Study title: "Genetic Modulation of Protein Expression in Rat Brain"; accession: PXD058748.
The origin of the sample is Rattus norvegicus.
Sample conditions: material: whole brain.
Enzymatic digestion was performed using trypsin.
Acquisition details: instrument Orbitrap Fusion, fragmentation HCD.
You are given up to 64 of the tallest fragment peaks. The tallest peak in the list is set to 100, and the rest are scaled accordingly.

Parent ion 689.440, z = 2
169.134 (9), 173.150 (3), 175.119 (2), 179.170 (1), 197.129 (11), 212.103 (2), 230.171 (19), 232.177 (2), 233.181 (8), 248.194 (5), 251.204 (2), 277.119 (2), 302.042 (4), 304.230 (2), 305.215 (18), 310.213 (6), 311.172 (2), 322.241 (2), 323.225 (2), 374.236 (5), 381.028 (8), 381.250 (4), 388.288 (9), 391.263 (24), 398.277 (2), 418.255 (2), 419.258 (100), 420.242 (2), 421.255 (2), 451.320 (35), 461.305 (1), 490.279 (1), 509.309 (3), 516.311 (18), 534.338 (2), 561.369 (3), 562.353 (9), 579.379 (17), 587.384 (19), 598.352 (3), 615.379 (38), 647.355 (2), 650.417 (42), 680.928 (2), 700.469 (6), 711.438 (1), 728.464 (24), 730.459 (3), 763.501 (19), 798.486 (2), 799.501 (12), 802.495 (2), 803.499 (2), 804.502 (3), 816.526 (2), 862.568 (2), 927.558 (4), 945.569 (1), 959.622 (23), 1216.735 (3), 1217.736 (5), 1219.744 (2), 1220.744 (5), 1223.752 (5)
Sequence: (tmtpro)-NPVIAQK(tmtpro) (99%)
Calculated monoisotopic mass: 1376.8637 Da | Source protein: Stress-induced-phosphoprotein 1 (Stip1, O35814) | Location: 524-530
Labelled peaks: {"b1": 419.258, "y3": 650.417, "b3": 615.379, "y1": 451.320, "a1": 391.263, "b4": 728.464, "y6": 959.622, "y4": 763.501, "a3": 587.384, "cleaved tag": 305.215, "b2": 516.311, "y2": 579.379, "b5": 799.501, "int(PV)": 197.129, "int(PV-CO)": 169.134, "y2-NH3": 562.353, "a4": 700.469, "int(PVI)": 310.213, "int(PVIA)": 381.250, "b6": 927.558, "int(PVIAQ)": 509.309, "y2-H2O": 561.369, "b3-NH3": 598.352, "y5": 862.568, "p-NH3 2+": 680.928, "b4-NH3": 711.438}